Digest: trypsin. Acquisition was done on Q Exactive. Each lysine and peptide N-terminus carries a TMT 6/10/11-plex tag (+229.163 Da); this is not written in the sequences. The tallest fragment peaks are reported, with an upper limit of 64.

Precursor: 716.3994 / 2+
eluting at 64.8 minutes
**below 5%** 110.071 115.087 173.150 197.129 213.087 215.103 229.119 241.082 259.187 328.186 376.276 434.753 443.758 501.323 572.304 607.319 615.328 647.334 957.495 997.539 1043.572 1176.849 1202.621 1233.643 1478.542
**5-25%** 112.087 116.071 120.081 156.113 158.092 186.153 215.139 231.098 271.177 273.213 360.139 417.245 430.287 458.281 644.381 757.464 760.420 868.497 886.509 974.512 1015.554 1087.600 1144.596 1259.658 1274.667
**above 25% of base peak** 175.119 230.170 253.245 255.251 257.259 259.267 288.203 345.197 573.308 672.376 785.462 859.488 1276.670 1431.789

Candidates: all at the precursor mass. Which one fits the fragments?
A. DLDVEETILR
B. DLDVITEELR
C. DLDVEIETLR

B, i.e. DLDVITEELR. Looking at matched b and y ions, we get 11 for A, 16 for B and 11 for C.

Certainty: confident
Fragment assignments: 573.308 b3, 672.376 b4, 1431.789 precursor, 175.119 y1, 288.203 y2, 859.488 y7, 345.197 b1, 230.170 intact tag, 785.462 b5, 1087.600 y9, 868.497 b6-H2O, 158.092 y1-NH3, 1015.554 b7, 417.245 y3, 271.177 y2-NH3, 360.139 internal TEE, 1144.596 b8, 974.512 y8, 231.098 internal TE, 886.509 b6, 430.287 a2, 644.381 a4, 760.420 y6, 112.087 Imm-R-NH3, 458.281 b2, 757.464 a5, 215.139 internal IT, 197.129 internal IT-H2O, 328.186 internal LDV, 997.539 b7-H2O, 647.334 y5, 957.495 y8-NH3, 229.119 internal LD, 213.087 internal TE-H2O, 215.103 internal DV